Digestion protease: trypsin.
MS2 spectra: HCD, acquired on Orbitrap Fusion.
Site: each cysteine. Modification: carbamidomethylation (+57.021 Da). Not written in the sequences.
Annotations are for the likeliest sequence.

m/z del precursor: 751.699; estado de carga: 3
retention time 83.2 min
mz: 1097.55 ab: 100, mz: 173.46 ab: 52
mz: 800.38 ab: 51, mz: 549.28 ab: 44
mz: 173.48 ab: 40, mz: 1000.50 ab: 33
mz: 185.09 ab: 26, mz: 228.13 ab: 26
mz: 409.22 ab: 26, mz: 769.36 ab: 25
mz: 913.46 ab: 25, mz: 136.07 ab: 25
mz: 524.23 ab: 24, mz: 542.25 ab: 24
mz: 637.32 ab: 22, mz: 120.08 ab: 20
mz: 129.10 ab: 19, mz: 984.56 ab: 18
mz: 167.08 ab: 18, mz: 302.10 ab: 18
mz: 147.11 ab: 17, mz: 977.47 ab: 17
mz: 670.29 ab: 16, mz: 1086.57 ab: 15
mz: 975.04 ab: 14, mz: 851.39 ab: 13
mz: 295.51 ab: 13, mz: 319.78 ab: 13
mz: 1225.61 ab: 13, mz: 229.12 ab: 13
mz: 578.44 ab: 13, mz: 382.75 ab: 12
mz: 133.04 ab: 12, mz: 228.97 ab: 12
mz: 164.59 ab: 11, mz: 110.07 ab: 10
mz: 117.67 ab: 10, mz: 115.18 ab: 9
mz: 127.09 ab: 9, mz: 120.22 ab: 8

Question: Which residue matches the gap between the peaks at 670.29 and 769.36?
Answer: The match is valine (V): gap 99.07, residue mass 99.07.

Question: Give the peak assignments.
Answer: 1097.55 (y9+); 800.38 (y6+); 549.28 (y9++); 1000.50 (y8+); 185.09 (internal PS); 228.13 (b2+); 409.22 (y3+); 769.36 (b7+); 913.46 (y7+); 136.07 (imm. Y); 524.23 (b5-NH3+); 637.32 (y5+); 167.08 (internal PS-H2O); 670.29 (b6+); 851.39 (b8-NH3+); 1225.61 (y11+); 229.12 (internal EV); 133.04 (imm. C(cam))

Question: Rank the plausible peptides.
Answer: LNPDTEVVCGAPSIYLDYAR (0.99)

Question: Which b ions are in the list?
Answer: b2, b6 and b7.